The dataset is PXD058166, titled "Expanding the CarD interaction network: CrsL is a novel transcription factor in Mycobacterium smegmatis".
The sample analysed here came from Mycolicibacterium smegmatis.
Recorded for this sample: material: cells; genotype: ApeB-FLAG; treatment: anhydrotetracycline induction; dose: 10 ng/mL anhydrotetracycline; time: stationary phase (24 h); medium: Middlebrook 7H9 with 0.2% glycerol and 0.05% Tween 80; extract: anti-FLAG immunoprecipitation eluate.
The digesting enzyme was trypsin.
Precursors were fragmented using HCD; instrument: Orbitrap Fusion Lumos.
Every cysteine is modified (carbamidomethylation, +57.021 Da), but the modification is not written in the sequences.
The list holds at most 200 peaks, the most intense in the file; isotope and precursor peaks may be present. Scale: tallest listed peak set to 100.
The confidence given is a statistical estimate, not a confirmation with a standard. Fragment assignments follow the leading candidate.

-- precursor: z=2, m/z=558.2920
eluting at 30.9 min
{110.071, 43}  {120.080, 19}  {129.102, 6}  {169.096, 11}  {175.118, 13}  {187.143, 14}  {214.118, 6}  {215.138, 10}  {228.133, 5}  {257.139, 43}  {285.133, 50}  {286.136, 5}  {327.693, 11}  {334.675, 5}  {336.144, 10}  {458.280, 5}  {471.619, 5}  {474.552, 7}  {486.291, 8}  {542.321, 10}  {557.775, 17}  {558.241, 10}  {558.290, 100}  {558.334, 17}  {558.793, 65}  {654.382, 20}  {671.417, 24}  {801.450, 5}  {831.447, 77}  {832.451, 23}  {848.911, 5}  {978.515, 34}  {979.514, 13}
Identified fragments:
y1 +R 175.12
y7 671.42
y8 +C 831.45
y9 +F 978.52
b2 +HF 285.13
a2 257.14
p^2 558.29
imm(H) 110.07
imm(F) 120.08
b2 13C 286.14
p^2 13C 558.79
y8 13C 832.45
y9 13C 979.51
Sequence: HFCLGAALAR
Probability correct: 0.90
Modifications: only the fixed ones | Molecular formula: C49H78N16O12S | Precursor neutral mass: 1114.569 Da